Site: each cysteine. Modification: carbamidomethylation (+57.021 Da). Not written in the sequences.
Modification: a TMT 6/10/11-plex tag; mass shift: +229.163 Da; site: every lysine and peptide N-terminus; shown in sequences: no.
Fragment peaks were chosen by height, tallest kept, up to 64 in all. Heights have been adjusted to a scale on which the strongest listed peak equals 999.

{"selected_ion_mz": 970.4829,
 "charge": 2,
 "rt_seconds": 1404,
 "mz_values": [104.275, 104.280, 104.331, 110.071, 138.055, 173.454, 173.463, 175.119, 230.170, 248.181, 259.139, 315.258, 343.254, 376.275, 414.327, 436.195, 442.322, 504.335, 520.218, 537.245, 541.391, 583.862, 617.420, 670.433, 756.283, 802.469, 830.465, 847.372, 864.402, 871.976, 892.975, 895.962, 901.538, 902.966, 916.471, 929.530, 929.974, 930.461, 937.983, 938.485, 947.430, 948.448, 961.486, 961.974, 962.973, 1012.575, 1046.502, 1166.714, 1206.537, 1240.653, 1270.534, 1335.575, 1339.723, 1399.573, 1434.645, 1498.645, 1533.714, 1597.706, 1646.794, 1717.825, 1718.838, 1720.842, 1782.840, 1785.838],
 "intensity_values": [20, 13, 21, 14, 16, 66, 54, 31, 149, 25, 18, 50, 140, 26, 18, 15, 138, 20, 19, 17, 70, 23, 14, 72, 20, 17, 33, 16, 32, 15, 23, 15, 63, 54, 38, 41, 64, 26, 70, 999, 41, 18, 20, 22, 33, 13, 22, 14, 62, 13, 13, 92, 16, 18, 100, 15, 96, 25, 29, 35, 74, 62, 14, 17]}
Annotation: 175.119 (y(1) +R), 436.195 (y(3) +CT), 537.245 (y(4) +T), 864.402 (y(7) +NNV), 1270.534 (y(10) +CVM[+15.9949]), 1399.573 (y(11) +E), 1498.645 (y(12) +V), 1597.706 (y(13) +V), 343.254 (b(1) +L), 442.322 (b(2) +V), 541.391 (b(3) +V), 670.433 (b(4) +E), 830.465 (b(5) +C), 929.530 (b(6) +V), 259.139 (y(2)-17), 520.218 (y(4)-17), 847.372 (y(7)-17), 947.430 (y(8)-64), 1046.502 (y(9)-64), 1206.537 (y(10)-64), 1335.575 (y(11)-64), 1434.645 (y(12)-64), 1533.714 (y(13)-64), 1012.575 (b(7)-64), 1240.653 (b(9)-64), 1339.723 (b(10)-64), 1646.794 (b(12)-18), 315.258 (a(1)), 414.327 (a(2)), 802.469 (a(5)), 901.538 (a(6)), 938.485 (prec-64^2+), 961.486 (prec-18^2+), 961.974 (prec-17^2+), 230.170 (intact tag)
Call: LVVECVM[+15.9949]NNVTCTR
Match probability: 99%
Elemental formula: C76[13C]4H139N22[15N]O26S3; Theoretical neutral mass: 1938.9528 Da; Precursor error: -0.8 ppm; Matched intensity: 74%; Bonds covered: 10 of 13; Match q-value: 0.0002; From protein: Fatty acid-binding protein 5 (FABP5, Q01469); Measured neutral mass: 1938.951 Da; Order taken from the database: N8-V10, C12-T13

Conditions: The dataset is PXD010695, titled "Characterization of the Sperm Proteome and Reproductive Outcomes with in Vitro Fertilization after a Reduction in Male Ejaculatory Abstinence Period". The sample analysed here came from Homo sapiens. Recorded for this sample: material: sperm from semen; clinical group: normal. The digest was prepared with trypsin. Instrument: Orbitrap Fusion; fragmentation: HCD.